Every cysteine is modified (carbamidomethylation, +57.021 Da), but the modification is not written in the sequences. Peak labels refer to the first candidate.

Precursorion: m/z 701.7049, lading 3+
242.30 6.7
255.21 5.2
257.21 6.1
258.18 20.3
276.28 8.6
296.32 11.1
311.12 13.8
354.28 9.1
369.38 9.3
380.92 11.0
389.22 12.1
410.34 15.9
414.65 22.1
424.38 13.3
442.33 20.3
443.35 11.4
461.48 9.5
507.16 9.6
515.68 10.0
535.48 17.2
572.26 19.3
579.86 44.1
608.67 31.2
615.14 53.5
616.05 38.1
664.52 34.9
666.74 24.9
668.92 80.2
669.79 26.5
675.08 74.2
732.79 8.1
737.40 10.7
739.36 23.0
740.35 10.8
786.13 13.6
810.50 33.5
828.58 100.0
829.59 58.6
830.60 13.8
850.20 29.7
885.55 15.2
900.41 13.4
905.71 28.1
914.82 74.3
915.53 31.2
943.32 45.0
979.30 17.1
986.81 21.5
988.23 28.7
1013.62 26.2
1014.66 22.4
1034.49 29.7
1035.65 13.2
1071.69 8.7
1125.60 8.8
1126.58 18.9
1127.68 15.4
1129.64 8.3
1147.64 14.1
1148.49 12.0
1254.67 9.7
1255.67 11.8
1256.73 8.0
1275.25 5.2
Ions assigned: 276.28 y2 +EK, 828.58 y7, 535.48 y9++ +IK, 786.13 y13++, 850.20 y14++ +K, 943.32 y16++ +SV, 986.81 y17++ +S, 1034.49 b9, 1147.64 b10 +I, 914.82 b16++, 979.30 b17++ +E, 905.71 b16-H2O++, 829.59 y7 iso1, 1035.65 b9 iso1, 1148.49 b10 iso1
Likeliest peptide: MSSVKEEQDIKPVIKDEK (confidence 0.99)
Modifications: none
Chemical formula: C90H155N23O32S
Theoretical neutral mass: 2102.0929 Da
Precursor error: -0.0 ppm
Matched intensity: 33%
Bond coverage: 9 of 17
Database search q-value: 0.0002
Source protein: Scaffold attachment factor B2 (Safb2, Q80YR5)
Position in protein: 425-442
Species: Mus musculus
Order not shown by the fragments: S3-V4, E6-D9, P12-D16

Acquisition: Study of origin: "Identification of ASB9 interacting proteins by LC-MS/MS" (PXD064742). The origin of the sample is Mus musculus. The protease here was trypsin. For these measurements the instrument was LTQ Orbitrap Velos. The fragment scans are low resolution (about ±0.5 m/z).